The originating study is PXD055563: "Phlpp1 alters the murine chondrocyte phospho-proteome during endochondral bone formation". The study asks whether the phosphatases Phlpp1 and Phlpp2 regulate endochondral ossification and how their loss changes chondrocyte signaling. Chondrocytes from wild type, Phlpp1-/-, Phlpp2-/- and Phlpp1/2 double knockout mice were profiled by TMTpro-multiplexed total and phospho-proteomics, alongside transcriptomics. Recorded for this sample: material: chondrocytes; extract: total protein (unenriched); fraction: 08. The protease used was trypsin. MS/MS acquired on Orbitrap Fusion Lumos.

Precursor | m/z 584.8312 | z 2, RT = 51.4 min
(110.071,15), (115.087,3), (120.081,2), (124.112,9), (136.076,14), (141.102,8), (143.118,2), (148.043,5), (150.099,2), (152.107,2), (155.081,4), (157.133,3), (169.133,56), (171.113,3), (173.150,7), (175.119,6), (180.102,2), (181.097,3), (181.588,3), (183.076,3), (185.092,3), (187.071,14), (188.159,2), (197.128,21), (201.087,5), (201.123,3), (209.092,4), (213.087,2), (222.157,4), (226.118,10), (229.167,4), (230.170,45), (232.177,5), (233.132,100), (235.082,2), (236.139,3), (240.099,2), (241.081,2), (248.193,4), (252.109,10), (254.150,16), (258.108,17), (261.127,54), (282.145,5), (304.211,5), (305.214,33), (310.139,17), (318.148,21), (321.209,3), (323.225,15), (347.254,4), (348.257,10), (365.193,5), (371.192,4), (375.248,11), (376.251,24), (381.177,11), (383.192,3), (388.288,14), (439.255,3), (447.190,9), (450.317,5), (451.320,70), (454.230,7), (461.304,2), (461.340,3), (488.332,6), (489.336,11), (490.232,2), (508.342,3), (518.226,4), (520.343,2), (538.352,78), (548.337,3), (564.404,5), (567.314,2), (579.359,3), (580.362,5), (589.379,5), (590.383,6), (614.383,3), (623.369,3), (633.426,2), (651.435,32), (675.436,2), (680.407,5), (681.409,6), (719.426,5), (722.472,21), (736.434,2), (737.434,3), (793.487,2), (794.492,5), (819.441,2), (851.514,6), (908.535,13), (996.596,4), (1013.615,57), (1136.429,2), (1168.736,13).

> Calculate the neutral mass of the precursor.
It is 1167.648 Da, since (m/z − 1.00728) × 2 gives that value.

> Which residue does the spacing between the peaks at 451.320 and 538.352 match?
The gap amounts to 87.032; the matching residue is serine (S) at residue mass 87.032.

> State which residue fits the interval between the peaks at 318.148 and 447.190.
Difference 129.042, in line with glutamate (E) (residue mass 129.043).

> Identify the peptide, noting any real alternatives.
M[Oxidation]LGEALSK[TMTpro]
Probability correct: 0.99

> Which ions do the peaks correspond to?
451.320 (y1), 538.352 (y2), 651.435 (y3), 722.472 (y4), 851.514 (y5), 908.535 (y6), 261.127 (b2), 318.148 (b3), 447.190 (b4), 518.226 (b5), 520.343 (y2-H2O), 633.426 (y3-H2O), 197.128 (b2-CH4SO), 254.150 (b3-CH4SO), 383.192 (b4-CH4SO), 454.230 (b5-CH4SO), 567.314 (b6-CH4SO), 233.132 (a2), 490.232 (a5), 240.099 (internal-GEA-H2O), 258.108 (internal-GEA), 371.192 (internal-LGEA), 305.214 (tag ion)

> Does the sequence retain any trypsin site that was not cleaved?
The peptide contains none.

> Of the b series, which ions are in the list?
b2, b3, b4 and b5.

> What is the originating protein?
Prohibitin-2 (Phb2, O35129), residues 237 to 244.